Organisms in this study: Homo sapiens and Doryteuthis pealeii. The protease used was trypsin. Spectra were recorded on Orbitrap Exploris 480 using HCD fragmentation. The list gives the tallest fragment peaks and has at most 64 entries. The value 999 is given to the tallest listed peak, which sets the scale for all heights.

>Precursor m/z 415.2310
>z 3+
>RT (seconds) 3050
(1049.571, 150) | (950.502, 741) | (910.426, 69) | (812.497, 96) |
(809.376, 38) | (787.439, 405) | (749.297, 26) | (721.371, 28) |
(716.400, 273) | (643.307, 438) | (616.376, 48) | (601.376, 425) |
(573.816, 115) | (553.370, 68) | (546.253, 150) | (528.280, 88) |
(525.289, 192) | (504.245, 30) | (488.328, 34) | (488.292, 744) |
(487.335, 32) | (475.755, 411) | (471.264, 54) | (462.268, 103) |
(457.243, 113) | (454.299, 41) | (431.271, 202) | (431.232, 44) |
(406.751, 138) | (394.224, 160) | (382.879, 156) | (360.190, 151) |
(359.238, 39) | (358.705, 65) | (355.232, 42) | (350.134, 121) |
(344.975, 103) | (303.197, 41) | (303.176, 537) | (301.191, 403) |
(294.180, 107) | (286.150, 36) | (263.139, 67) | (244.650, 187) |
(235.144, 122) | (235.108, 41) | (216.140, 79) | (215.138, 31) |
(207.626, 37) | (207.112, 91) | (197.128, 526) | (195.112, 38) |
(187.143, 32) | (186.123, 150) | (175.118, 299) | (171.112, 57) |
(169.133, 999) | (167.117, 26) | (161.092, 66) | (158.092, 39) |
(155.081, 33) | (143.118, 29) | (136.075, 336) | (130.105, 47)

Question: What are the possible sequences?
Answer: PPVYADLGKGAR
Probability correct: 99%

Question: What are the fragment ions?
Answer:
136.075 Imm-Y
143.118 internal LG-CO
158.092 y1-NH3+
167.117 a2+
169.133 internal PV-CO
171.112 internal LG
175.118 y1+
186.123 internal GK
195.112 b2+
197.128 internal PV
207.112 internal YA-CO
207.626 y4-NH3++
216.140 y4++
235.108 internal YA
235.144 internal VY-CO
244.650 y5++
263.139 internal VY
286.150 y3-NH3+
294.180 b3+
301.191 y6++
303.176 y3+
350.134 internal YAD
358.705 y7++
360.190 internal PVY
382.879 y11+++
394.224 y8++
431.271 y4+
457.243 b4+
475.755 y9++
488.292 y5+
525.289 y10++
528.280 b5+
546.253 internal PVYAD
573.816 y11++
601.376 y6+
643.307 b6+
716.400 y7+
787.439 y8+
950.502 y9+
1049.571 y10+